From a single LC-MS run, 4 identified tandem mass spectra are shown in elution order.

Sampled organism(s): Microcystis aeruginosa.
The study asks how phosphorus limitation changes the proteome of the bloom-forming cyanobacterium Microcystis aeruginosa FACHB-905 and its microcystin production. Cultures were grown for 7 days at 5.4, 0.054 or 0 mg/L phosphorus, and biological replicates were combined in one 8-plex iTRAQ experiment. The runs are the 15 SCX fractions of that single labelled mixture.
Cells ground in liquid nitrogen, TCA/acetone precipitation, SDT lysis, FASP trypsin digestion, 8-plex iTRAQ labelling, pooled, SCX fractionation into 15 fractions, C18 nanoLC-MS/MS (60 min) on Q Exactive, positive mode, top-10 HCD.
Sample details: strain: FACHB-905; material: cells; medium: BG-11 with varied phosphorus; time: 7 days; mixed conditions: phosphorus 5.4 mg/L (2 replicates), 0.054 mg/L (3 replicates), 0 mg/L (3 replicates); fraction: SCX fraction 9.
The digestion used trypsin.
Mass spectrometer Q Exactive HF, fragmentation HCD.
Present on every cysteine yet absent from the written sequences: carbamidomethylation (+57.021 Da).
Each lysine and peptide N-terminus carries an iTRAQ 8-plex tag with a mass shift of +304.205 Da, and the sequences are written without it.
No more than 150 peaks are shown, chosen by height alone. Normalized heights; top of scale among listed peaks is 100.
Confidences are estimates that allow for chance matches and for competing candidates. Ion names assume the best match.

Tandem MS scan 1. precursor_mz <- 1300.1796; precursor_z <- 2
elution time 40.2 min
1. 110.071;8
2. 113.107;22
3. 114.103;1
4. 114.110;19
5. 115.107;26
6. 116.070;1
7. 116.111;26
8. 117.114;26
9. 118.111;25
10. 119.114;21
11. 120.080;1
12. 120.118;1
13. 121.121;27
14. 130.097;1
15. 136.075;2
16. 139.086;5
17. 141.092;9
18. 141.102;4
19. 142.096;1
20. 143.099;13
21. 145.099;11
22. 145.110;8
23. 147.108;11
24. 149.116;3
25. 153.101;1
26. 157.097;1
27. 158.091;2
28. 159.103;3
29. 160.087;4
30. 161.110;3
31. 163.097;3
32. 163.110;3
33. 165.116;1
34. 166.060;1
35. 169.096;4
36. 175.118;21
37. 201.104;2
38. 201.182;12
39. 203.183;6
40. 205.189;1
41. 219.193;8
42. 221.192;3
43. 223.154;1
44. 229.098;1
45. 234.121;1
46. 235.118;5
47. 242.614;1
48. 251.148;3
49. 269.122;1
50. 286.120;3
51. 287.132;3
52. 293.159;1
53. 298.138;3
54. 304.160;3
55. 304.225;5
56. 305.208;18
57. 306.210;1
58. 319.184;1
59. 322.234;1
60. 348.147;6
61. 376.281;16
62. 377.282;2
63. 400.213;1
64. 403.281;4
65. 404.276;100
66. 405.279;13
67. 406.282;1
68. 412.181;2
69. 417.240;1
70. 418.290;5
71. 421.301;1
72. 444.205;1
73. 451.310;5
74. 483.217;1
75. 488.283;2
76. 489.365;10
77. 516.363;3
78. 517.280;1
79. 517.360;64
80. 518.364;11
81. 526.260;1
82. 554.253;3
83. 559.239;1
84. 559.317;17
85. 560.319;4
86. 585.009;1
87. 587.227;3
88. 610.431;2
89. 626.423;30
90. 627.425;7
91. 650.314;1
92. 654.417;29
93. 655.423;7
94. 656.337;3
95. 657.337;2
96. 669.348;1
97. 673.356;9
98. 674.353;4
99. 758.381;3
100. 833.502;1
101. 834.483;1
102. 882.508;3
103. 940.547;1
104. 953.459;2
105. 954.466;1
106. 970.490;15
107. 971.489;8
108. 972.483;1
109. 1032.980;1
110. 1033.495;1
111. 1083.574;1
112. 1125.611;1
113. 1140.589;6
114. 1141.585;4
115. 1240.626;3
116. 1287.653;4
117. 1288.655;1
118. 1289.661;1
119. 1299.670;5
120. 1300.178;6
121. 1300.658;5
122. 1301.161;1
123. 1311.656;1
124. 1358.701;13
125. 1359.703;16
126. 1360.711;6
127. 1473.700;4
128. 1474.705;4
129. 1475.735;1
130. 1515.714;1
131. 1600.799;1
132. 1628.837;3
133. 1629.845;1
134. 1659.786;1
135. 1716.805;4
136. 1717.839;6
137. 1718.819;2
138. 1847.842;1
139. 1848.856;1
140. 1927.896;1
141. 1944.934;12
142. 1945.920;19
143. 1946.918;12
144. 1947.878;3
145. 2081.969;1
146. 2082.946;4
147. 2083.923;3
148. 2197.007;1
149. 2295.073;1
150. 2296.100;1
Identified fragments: 110.071 [H immonium] | 113.107 [reporter] | 114.103 [reporter] | 114.110 [reporter] | 115.107 [reporter] | 116.111 [reporter] | 117.114 [reporter] | 118.111 [reporter] | 119.114 [reporter] | 120.118 [reporter] | 121.121 [reporter] | 141.102 [internal PA-CO] | 158.091 [y1-NH3] | 169.096 [internal PA] | 175.118 [y1] | 201.104 [internal PM-CO] | 223.154 [internal LH-CO] | 229.098 [internal PM] | 235.118 [internal HP] | 251.148 [internal LH] | 286.120 [internal PMG] | 287.132 [y2-NH3] | 298.138 [internal PAE] | 304.160 [y2] | 305.208 [cleaved tag] | 306.210 [cleaved tag isotope] | 376.281 [a1] | 377.282 [a1 isotope] | 400.213 [y3-NH3] | 404.276 [b1] | 405.279 [b1 isotope] | 406.282 [b1 2nd isotope] | 412.181 [internal PAEN] | 417.240 [y3] | 483.217 [internal PAENA] | 488.283 [y4] | 489.365 [a2] | 517.360 [b2] | 518.364 [b2 isotope] | 554.253 [internal PAENAA] | 559.317 [y5] | 560.319 [y5 isotope] | 626.423 [a3] | 627.425 [a3 isotope] | 654.417 [b3] | 655.423 [b3 isotope] | 656.337 [y6-NH3] | 657.337 [y6-NH3 isotope] | 673.356 [y6] | 758.381 [b11 2+] | 882.508 [b5] | 953.459 [y9-NH3] | 954.466 [y9-NH3 isotope] | 970.490 [y9] | 971.489 [y9 isotope] | 972.483 [y9 2nd isotope] | 1032.980 [y19-NH3 2+] | 1083.574 [y10] | 1125.611 [b7] | 1140.589 [y11] | 1141.585 [y11 isotope] | 1240.626 [b8] | 1287.653 [y12] | 1288.655 [y12 isotope] | 1289.661 [y12 2nd isotope] | 1299.670 [prec 2+] | 1300.178 [prec 2+ isotope] | 1311.656 [b9] | 1358.701 [y13] | 1359.703 [y13 isotope] | 1360.711 [y13 2nd isotope] | 1473.700 [y14] | 1474.705 [y14 isotope] | 1628.837 [b12] | 1629.845 [b12 isotope] | 1659.786 [y15] | 1716.805 [y16] | 1847.842 [y17] | 1848.856 [y17 isotope] | 1927.896 [y18-NH3] | 1944.934 [y18] | 2081.969 [y19]
Ranking: {"VLHPMGWDAFGLPAENAAIER at M+1": "almost certain, 99%"}
Calculated monoisotopic mass: 2597.3367 Da; Bonds covered: 18 of 20; Source protein: Leucine--tRNA ligase (leuS, B0JTS8); Organism: Microcystis aeruginosa

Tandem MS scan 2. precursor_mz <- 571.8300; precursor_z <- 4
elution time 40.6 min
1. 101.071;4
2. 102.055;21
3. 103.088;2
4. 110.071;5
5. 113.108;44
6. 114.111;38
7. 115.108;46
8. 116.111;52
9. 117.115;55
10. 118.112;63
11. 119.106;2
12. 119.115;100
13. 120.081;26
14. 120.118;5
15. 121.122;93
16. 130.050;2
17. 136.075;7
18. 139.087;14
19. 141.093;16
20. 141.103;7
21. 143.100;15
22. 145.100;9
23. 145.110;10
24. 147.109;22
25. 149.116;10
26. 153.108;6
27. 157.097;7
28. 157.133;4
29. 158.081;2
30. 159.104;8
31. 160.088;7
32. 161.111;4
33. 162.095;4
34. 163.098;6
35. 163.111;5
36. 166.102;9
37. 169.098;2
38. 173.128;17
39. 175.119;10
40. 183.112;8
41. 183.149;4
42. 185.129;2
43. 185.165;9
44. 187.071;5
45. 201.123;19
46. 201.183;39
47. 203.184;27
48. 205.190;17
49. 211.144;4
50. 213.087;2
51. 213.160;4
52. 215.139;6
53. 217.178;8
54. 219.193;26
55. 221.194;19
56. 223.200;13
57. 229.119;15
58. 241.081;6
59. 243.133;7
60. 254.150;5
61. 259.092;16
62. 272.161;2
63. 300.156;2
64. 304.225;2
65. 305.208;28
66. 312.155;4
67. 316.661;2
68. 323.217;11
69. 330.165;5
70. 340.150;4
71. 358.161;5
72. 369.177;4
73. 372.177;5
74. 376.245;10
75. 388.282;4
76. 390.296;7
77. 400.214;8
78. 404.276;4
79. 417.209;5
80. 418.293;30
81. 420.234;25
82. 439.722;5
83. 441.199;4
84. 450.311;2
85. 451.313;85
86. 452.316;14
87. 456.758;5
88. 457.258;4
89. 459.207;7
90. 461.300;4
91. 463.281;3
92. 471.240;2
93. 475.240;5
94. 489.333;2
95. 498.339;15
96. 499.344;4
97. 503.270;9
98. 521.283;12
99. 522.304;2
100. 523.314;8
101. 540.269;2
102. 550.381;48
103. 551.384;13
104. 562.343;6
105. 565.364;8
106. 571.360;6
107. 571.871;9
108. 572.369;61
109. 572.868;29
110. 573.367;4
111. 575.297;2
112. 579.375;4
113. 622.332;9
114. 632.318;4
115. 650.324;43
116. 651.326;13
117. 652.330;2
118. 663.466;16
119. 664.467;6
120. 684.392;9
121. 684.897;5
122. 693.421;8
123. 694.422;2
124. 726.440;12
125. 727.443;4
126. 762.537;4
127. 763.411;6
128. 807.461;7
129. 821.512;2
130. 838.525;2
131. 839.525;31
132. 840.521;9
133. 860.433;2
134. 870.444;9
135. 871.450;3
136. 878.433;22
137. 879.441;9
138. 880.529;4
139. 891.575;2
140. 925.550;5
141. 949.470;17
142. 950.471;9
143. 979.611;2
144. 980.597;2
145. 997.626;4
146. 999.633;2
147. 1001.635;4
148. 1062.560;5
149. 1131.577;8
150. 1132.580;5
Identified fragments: 102.055 [E immonium] | 113.108 [reporter] | 114.111 [reporter] | 115.108 [reporter] | 116.111 [reporter] | 117.115 [reporter] | 118.112 [reporter] | 119.106 [reporter] | 119.115 [reporter] | 120.118 [reporter] | 121.122 [reporter] | 300.156 [internal LDA] | 305.208 [cleaved tag] | 312.155 [internal SLE-H2O] | 330.165 [internal SLE] | 420.234 [b1] | 451.313 [y1] | 452.316 [y1 isotope] | 459.207 [internal TELD] | 471.240 [internal LEEV] | 503.270 [b2-H2O] | 521.283 [b2] | 550.381 [y2] | 551.384 [y2 isotope] | 622.332 [a3] | 632.318 [b3-H2O] | 650.324 [b3] | 651.326 [b3 isotope] | 652.330 [b3 2nd isotope] | 663.466 [y3] | 664.467 [y3 isotope] | 762.537 [y4] | 763.411 [b4] | 860.433 [b5-H2O] | 878.433 [b5] | 879.441 [b5 isotope] | 891.575 [y5] | 949.470 [b6] | 950.471 [b6 isotope] | 1062.560 [b7] | 1131.577 [b8-H2O] | 1132.580 [b8-H2O isotope]
Ranking: {"DTELDALSLEEVIVK at M+2": "almost certain, 99%"}
Calculated monoisotopic mass: 2281.2878 Da; Bonds covered: 12 of 14; Source protein: Superoxide dismutase (sodB, B0JGF5); Organism: Microcystis aeruginosa

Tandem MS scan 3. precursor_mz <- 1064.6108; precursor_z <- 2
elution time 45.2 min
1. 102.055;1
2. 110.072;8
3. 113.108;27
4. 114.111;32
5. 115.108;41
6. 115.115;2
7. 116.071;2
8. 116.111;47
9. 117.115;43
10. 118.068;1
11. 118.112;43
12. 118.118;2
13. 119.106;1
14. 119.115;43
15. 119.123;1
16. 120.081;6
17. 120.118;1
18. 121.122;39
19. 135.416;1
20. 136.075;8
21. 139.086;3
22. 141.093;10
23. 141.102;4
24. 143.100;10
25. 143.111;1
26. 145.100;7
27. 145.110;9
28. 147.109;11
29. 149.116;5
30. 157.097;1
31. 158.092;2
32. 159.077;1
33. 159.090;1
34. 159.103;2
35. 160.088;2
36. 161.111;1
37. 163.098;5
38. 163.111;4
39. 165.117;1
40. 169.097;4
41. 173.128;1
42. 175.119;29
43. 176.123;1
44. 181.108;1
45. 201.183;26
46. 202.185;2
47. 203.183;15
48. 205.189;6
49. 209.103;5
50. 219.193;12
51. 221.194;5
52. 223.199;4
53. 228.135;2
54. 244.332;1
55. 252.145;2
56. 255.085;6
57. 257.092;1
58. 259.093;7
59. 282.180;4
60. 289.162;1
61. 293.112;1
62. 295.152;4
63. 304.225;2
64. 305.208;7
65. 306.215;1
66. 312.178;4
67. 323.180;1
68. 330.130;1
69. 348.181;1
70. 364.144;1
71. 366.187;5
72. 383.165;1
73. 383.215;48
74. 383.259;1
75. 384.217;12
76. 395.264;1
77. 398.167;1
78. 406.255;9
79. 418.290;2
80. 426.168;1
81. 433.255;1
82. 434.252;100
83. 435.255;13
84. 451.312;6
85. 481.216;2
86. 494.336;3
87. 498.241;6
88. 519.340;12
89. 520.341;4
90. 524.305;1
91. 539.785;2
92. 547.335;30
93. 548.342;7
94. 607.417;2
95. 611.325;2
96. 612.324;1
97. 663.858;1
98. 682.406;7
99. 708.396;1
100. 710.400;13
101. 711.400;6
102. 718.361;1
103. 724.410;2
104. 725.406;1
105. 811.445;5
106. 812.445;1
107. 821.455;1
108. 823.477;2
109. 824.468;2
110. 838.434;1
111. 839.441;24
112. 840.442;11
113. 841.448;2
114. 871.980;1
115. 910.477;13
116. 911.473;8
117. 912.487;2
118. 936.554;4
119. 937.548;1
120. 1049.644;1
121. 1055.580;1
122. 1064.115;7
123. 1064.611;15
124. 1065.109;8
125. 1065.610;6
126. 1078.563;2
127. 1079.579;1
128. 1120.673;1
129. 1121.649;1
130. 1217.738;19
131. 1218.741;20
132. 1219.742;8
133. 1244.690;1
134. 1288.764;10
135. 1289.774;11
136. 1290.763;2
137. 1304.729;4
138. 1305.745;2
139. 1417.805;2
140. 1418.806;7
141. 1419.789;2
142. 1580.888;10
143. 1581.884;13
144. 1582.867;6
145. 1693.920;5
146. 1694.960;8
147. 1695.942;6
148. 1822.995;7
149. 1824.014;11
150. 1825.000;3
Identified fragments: 102.055 [E immonium] | 110.072 [H immonium] | 113.108 [reporter] | 114.111 [reporter] | 115.108 [reporter] | 115.115 [reporter] | 116.111 [reporter] | 117.115 [reporter] | 118.112 [reporter] | 118.118 [reporter] | 119.106 [reporter] | 119.115 [reporter] | 120.118 [reporter] | 121.122 [reporter] | 136.075 [Y immonium] | 141.102 [internal AP-CO] | 158.092 [y1-NH3] | 169.097 [internal AP] | 175.119 [y1] | 176.123 [y1 isotope] | 181.108 [internal AH-CO] | 209.103 [internal AH] | 282.180 [internal PAL] | 293.112 [internal YE] | 295.152 [y2-NH3] | 312.178 [y2] | 366.187 [y3-NH3] | 383.215 [y3] | 384.217 [y3 isotope] | 395.264 [internal PALL] | 406.255 [a1] | 434.252 [b1] | 435.255 [b1 isotope] | 481.216 [y4-NH3] | 498.241 [y4] | 519.340 [a2] | 520.341 [a2 isotope] | 547.335 [b2] | 548.342 [b2 isotope] | 607.417 [internal PALLVL] | 611.325 [y5] | 612.324 [y5 isotope] | 682.406 [a3] | 710.400 [b3] | 711.400 [b3 isotope] | 724.410 [y6] | 725.406 [y6 isotope] | 811.445 [a4] | 812.445 [a4 isotope] | 823.477 [y7] | 839.441 [b4] | 840.442 [b4 isotope] | 841.448 [b4 2nd isotope] | 910.477 [b5] | 911.473 [b5 isotope] | 936.554 [y8] | 1049.644 [y9] | 1055.580 [prec-NH3 2+] | 1078.563 [b7] | 1120.673 [y10] | 1217.738 [y11] | 1218.741 [y11 isotope] | 1219.742 [y11 2nd isotope] | 1288.764 [y12] | 1289.774 [y12 isotope] | 1304.729 [b9] | 1417.805 [y13] | 1418.806 [y13 isotope] | 1580.888 [y14] | 1581.884 [y14 isotope]
Ranking: {"EIYEAPALLVLIDAHR at M+1": "almost certain, 99%"}
Calculated monoisotopic mass: 2126.2042 Da; Bonds covered: 15 of 15; Source protein: Argininosuccinate synthase (argG, B0JM14); Organism: Microcystis aeruginosa

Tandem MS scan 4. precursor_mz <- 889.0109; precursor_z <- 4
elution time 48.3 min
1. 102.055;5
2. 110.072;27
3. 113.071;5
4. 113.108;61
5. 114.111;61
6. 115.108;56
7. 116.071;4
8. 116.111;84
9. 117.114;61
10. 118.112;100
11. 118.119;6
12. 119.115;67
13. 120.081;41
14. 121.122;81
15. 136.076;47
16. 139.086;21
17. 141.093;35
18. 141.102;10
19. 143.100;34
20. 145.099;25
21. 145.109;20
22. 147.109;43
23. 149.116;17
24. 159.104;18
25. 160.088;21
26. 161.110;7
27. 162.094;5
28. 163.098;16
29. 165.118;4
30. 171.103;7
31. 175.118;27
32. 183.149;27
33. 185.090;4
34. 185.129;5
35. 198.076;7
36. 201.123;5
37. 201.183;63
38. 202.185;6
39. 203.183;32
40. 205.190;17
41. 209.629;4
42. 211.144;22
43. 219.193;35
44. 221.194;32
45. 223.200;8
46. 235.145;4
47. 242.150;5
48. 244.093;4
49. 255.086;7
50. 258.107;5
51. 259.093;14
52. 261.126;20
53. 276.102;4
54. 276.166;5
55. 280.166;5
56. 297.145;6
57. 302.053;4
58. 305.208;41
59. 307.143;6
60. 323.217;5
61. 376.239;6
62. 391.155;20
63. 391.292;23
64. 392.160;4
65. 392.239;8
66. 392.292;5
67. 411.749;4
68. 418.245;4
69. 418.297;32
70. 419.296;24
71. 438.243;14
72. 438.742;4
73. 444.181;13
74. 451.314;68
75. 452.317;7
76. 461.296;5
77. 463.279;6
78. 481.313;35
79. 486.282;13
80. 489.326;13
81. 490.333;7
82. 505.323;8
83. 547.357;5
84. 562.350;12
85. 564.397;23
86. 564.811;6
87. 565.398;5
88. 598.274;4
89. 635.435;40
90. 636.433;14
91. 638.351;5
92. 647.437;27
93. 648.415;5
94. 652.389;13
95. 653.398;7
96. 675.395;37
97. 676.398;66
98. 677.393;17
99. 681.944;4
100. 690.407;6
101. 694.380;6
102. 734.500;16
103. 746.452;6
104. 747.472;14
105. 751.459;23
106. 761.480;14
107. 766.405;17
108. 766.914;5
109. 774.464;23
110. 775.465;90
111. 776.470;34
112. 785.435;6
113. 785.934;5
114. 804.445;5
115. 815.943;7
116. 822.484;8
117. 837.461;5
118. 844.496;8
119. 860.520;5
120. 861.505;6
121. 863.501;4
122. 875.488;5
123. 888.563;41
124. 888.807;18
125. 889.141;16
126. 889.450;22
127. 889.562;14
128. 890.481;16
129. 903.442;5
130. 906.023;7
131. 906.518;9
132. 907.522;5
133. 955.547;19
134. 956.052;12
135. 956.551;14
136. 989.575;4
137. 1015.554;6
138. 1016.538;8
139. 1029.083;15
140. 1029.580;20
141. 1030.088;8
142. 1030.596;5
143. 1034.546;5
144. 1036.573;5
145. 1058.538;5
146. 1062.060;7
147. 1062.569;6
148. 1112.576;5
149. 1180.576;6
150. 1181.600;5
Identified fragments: 102.055 [E immonium] | 113.108 [reporter] | 114.111 [reporter] | 115.108 [reporter] | 116.111 [reporter] | 117.114 [reporter] | 118.112 [reporter] | 118.119 [reporter] | 119.115 [reporter] | 121.122 [reporter] | 136.076 [Y immonium] | 305.208 [cleaved tag] | 392.239 [b1] | 451.314 [y1] | 452.317 [y1 isotope] | 505.323 [b2] | 564.397 [y2] | 565.398 [y2 isotope] | 635.435 [y3] | 636.433 [y3 isotope] | 652.389 [b3] | 653.398 [b3 isotope] | 734.500 [y4] | 751.459 [b4] | 822.484 [b5] | 906.023 [b11 2+] | 906.518 [b11 2+ isotope] | 955.547 [b12 2+] | 956.052 [b12 2+ isotope] | 956.551 [b12 2+ 2nd isotope] | 1029.083 [b13 2+] | 1029.580 [b13 2+ isotope] | 1030.088 [b13 2+ 2nd isotope] | 1030.596 [b13 2+ 3rd isotope] | 1036.573 [b7]
Ranking: {"SLFVAVDNIDKVFPLSGGGEYVALK at M+2": "highly likely, 90%"}
Calculated monoisotopic mass: 3550.0215 Da; Bonds covered: 13 of 24; Source protein: Bicarbonate transport system ATP-binding protein (MAE_20010, B0JXJ6); Organism: Microcystis aeruginosa